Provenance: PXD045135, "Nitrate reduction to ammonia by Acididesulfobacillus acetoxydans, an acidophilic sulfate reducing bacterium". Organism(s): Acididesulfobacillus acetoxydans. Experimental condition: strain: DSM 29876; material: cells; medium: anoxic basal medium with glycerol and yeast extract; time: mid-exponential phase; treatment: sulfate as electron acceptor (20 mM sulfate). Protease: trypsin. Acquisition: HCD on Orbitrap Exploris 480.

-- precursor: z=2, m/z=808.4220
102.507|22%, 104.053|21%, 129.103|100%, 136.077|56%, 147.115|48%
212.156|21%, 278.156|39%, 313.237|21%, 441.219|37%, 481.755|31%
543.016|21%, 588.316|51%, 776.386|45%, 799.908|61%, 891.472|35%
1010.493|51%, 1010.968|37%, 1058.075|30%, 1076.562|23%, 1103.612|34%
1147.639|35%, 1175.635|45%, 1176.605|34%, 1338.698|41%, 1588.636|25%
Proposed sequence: RGSLSYQVANVYMK (highly likely)
Elemental formula: C71H114N20O21S
Calculated monoisotopic mass: 1614.8188 Da
Mass error: +6.6 ppm
Peaks accounted for: imm M at 104.053, y1-H2O at 129.103, imm Y at 136.077, y1 at 147.115, y2 at 278.156, y3 at 441.219, b9^2 at 481.755, b11^2 at 588.316, precursor-NH3^2 at 799.908, b8 at 891.472, b10 at 1076.562, a11 at 1147.639, b11 at 1175.635, b12 at 1338.698